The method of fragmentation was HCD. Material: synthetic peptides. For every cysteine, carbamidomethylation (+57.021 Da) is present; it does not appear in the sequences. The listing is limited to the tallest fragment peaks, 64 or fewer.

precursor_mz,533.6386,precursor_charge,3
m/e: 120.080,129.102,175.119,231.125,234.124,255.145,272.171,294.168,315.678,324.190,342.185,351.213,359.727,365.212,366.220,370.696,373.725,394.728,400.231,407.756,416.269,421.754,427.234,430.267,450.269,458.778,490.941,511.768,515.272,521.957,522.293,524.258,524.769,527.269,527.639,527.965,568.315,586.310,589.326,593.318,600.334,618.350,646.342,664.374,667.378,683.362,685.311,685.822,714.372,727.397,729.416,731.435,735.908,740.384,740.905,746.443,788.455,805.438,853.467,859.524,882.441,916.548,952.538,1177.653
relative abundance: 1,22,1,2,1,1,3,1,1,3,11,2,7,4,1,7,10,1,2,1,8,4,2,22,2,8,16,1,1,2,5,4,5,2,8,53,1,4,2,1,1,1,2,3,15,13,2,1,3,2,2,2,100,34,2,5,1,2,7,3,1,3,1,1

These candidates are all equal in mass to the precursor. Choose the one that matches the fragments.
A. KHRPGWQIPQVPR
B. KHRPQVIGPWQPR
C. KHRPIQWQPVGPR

Answer: B, KHRPQVIGPWQPR.

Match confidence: confident
Assigned peaks: 175.119 y1 | 255.145 y2-NH3 | 272.171 y2 | 294.168 HR internal | 315.678 b5-NH3++ | 324.190 b5++ | 342.185 y5++ | 365.212 b6-NH3++ | 370.696 y6++ | 373.725 b6++ | 400.231 y3 | 421.754 b7-NH3++ | 427.234 y7++ | 430.267 b7++ | 450.269 b8-NH3++ | 458.778 b8++ | 490.941 y12+++ | 527.639 prec-H2O+++ | 527.965 prec-NH3+++ | 586.310 y4 | 589.326 y10++ | 664.374 b11++ | 667.378 y11++ | 683.362 y5 | 727.397 y12-NH3++ | 729.416 b6-NH3 | 735.908 y12++ | 740.384 y6 | 746.443 b6 | 853.467 y7 | 859.524 b7 | 916.548 b8 | 952.538 y8 | 1177.653 y10